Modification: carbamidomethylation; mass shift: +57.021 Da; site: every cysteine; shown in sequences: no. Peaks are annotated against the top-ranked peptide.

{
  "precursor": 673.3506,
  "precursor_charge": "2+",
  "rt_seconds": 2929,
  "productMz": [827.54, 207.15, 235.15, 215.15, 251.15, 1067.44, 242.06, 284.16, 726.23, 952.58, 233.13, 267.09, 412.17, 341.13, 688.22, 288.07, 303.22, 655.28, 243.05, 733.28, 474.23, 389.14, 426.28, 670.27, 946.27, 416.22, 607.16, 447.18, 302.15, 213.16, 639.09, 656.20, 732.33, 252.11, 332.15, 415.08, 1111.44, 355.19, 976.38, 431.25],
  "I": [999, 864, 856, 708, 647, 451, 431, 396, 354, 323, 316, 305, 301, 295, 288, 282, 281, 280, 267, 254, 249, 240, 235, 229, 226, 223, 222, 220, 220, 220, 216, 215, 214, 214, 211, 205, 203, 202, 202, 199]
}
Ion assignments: 827.54 y7, 207.15 a2, 235.15 b2, 726.23 y6, 288.07 b3-H2O, 303.22 y3, 416.22 y4, 1111.44 y10
Match: SFANVTYFIGAR [0.90]
Precursor mass error: +3.0 ppm | Bond coverage: 5 of 11 | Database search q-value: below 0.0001 | Protein match: ATP phosphoribosyltransferase regulatory subunit (hisZ, O34459) | Protein positions: 374-385 | Species: Bacillus subtilis | Order not fixed by the main ion series: S1-F2, A3-V5, Y7-F8, G10-R12

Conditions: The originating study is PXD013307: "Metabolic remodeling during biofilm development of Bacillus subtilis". In terms of species, the sample is from Bacillus subtilis subsp. subtilis NCIB 3610 = ATCC 6051 = DSM 10. Sample details: strain: NCIB 3610; material: pellicle biofilm cells; time: 28 h. The protease used was trypsin. Fragmentation used: HCD. Fragment m/z values are accurate only to about 0.5.